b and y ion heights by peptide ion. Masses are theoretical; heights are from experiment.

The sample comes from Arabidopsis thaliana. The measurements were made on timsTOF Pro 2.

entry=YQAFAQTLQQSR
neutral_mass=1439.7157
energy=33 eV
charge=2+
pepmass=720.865
292.129/1000 b2
363.166/354 b3
390.210/377 y3
518.268/610 y4
581.272/220 b5
631.352/462 y5
709.330/458 b6
732.400/498 y6
810.378/117 b7
860.458/296 y7
931.496/399 y8
1078.564/282 y9
1149.601/646 y10

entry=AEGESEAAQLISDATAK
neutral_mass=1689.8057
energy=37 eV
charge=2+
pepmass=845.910
474.183/982 b5
592.294/617 y6
705.378/1000 y7
745.300/626 b8
818.462/452 y8
873.358/374 b9
946.520/574 y9
986.443/374 b10
1017.557/931 y10
1088.595/78 y11
1099.527/339 b11
1217.637/722 y12

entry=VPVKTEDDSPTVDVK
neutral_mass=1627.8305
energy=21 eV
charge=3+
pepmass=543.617
329.692/177 y6++
442.722/709 b8++
525.340/566 b5
561.324/424 y5
658.377/389 y6
692.336/315 b13++
716.862/1000 y13++
745.409/630 y7
765.388/813 y14++
884.436/301 b8

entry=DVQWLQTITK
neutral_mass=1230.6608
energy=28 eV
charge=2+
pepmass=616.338
462.292/729 y4
590.351/664 y5
703.435/986 y6
770.383/1000 b6
889.514/714 y7
1017.573/279 y8

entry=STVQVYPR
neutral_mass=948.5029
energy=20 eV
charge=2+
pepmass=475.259
416.214/714 b4
435.235/603 y3
515.282/531 b5
534.303/384 y4
662.362/1000 y5
761.430/540 y6
775.398/295 b7
862.478/40 y7

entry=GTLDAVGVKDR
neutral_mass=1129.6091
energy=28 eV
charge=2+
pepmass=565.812
387.187/481 b4
458.225/690 b5
517.309/392 y4
557.293/690 b6
574.331/1000 y5
673.399/575 y6
744.436/785 y7
859.463/608 y8
972.547/403 y9

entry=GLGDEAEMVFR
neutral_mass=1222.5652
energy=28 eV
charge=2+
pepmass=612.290
343.161/533 b4
421.256/1000 y3
543.241/609 b6
552.296/667 y4
681.339/981 y5
752.376/771 y6
881.419/924 y7
996.445/924 y8
1053.467/609 y9

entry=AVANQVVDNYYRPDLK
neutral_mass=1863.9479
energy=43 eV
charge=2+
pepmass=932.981
356.193/1000 b4
472.277/981 y4
484.251/688 b5
583.320/688 b6
628.378/189 y5
1068.547/821 y8
1183.574/924 y9
1282.643/500 y10
1381.711/396 y11

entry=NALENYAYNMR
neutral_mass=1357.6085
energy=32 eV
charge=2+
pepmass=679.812
299.171/505 b3
420.202/1000 y3
428.214/769 b4
583.266/575 y4
654.303/989 y5
705.320/473 b6
776.357/715 b7
817.366/661 y6
931.409/414 y7
1060.452/516 y8
1173.536/812 y9